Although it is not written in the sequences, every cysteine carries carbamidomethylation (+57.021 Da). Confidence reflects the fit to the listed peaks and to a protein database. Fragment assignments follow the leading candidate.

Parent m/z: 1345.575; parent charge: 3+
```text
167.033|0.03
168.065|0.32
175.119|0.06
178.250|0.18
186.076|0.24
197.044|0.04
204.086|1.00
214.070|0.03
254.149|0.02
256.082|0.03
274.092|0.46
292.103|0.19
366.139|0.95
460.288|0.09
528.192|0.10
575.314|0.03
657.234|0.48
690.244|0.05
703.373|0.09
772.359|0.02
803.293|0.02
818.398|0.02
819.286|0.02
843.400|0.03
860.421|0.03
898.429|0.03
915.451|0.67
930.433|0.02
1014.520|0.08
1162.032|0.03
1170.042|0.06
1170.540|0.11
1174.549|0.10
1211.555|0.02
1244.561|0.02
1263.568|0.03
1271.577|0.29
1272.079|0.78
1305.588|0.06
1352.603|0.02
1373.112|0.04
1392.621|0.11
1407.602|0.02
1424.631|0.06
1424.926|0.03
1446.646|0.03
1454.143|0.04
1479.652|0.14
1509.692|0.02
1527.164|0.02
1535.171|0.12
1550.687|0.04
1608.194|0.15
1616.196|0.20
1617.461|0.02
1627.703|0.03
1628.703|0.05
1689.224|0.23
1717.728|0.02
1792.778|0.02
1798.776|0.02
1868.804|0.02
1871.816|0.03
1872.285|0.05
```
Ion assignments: 175.119 = y1, 460.288 = y4, 575.314 = y5, 703.373 = y6, 818.398 = y7, 915.451 = y8, 1014.520 = y9, 1174.549 = y10, 1305.588 = y11, 1392.621 = y12, 1479.652 = y13, 1550.687 = y14, 1792.778 = y16, 860.421 = b8, 1424.631 = b13, 898.429 = y8-NH3, 254.149 = b3-H2O, 772.359 = b7-NH3, 843.400 = b8-NH3, 930.433 = b9-NH3, 1407.602 = b13-NH3, 168.065 = oxonium HexNAc-2H2O, 186.076 = oxonium HexNAc-H2O, 204.086 = oxonium HexNAc, 274.092 = oxonium NeuAc-H2O, 292.103 = oxonium NeuAc, 366.139 = oxonium HexHexNAc, 528.192 = oxonium Hex2HexNAc, 657.234 = oxonium HexHexNAcNeuAc, 1170.042 = Y0++, 1271.577 = Y1++, 1373.112 = Y2++, 1454.143 = Y3++, 1535.171 = Y4++, 1616.196 = Y5++, 1170.540 = Y0++ isotope, 1272.079 = Y1++ isotope
Call: GLTFQQN(+1694.60)ASSMCVPDQDTAIR isolated at M+1
Estimated probability: 90%
Mods: an N-glycan of composition HexNAc3Hex4Fuc1NeuAc1 on N7
Elemental formula: C161H261N33O82S2
Calculated mass: 4032.6709 Da
Share of listed intensity explained: 85%
Bond coverage: 13 of 20

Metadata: Derived from Homo sapiens. Sample details: material: blood plasma IgG; clinical group: healthy control. Protease used: trypsin. The measurements used Orbitrap Fusion Lumos as the mass spectrometer and HCD for fragmentation.